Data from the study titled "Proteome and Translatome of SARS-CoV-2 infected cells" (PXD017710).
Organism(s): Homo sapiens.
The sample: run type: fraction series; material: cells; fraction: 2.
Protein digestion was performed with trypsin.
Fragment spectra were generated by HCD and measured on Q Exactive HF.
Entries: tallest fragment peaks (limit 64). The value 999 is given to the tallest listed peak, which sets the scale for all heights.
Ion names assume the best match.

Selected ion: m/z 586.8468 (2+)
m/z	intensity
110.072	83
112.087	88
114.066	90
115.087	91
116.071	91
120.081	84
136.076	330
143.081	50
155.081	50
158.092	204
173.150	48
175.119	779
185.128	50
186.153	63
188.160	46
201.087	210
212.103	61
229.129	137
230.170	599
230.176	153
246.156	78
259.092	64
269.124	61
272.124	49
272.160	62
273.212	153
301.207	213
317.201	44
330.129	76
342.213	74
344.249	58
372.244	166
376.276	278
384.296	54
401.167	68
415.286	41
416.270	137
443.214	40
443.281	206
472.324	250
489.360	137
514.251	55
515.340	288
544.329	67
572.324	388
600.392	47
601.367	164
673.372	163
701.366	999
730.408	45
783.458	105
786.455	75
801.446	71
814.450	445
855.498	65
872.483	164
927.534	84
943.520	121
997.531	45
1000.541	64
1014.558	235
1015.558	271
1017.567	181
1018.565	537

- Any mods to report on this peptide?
  Yes, report a TMT 6/10/11-plex tag on the N-terminus.

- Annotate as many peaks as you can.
  701.366 -> b5; 175.119 -> y1; 230.170 -> cleaved tag; 814.450 -> b6; 572.324 -> b4; 472.324 -> y4; 301.207 -> b1; 201.087 -> internal AE; 443.281 -> b3; 158.092 -> y1-17; 372.244 -> b2; 601.367 -> y5; 872.483 -> y8; 673.372 -> a5; 273.212 -> a1; 229.129 -> y2-17; 115.087 -> internal AA-28; 112.087 -> imm. R-17; 927.534 -> b7; 246.156 -> y2; 330.129 -> internal AEE; 786.455 -> a6; 342.213 -> y3-17; 801.446 -> y7; 401.167 -> internal AAEE; 544.329 -> a4; 259.092 -> internal EE; 344.249 -> a2; 185.128 -> internal LA; 143.081 -> internal AA; 272.124 -> internal AAE; 730.408 -> y6; 415.286 -> a3; 443.214 -> internal AEEL

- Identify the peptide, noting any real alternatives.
  * [TMT6plex]-AAAEELLAR [secure]

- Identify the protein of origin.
  Phosphatidylinositol 3,4,5-trisphosphate 5-phosphatase 2 (INPPL1, O15357), residues 29 to 37.